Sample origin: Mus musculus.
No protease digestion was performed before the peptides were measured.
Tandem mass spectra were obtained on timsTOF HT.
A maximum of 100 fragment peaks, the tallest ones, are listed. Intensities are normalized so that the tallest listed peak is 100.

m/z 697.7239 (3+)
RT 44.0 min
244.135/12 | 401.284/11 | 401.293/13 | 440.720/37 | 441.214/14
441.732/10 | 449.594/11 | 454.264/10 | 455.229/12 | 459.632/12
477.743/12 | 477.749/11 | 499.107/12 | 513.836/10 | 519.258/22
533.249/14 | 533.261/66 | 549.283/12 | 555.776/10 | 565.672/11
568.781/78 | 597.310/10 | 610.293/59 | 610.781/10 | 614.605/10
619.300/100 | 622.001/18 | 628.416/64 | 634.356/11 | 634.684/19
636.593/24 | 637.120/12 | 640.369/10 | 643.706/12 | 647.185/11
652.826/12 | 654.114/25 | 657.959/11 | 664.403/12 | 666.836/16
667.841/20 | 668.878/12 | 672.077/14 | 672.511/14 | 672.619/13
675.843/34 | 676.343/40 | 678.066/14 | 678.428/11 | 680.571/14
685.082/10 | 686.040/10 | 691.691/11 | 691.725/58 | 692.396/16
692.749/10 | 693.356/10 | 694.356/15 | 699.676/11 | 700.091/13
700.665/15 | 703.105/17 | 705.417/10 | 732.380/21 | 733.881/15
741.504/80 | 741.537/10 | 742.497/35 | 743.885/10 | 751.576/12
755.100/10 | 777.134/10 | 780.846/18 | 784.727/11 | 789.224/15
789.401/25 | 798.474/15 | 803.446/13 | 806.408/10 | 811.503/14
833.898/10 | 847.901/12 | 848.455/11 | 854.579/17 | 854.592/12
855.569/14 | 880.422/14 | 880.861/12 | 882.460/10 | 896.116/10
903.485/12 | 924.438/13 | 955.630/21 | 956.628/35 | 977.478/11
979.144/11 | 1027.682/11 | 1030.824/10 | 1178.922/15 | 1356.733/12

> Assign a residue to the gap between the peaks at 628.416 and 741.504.
The observed gap, 113.088, agrees with the residue mass of leucine or isoleucine (L/I), 113.084.

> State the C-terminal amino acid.
Arginine [R].

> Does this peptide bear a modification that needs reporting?
No.

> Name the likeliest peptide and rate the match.
#1 ATLRHDADGQATLLNLLLR (near certain, 99%)

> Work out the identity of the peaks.
y3 (401.284); b8^2+ (440.720); y9^2+ (513.836); b10^2+ (533.261); b11^2+ (568.781); b12-18^2+ (610.293); b12-17^2+ (610.781); b12^2+ (619.300); y5 (628.416); y17^3+ (640.369); b13-18^2+ (666.836); b13^2+ (675.843); b6-18 (676.343); precursor-18^3+ (691.725); b6 (694.356); b14^2+ (732.380); y6 (741.504); b15^2+ (789.401); y7 (854.579); b8 (880.422); y16^2+ (903.485); y8 (955.630)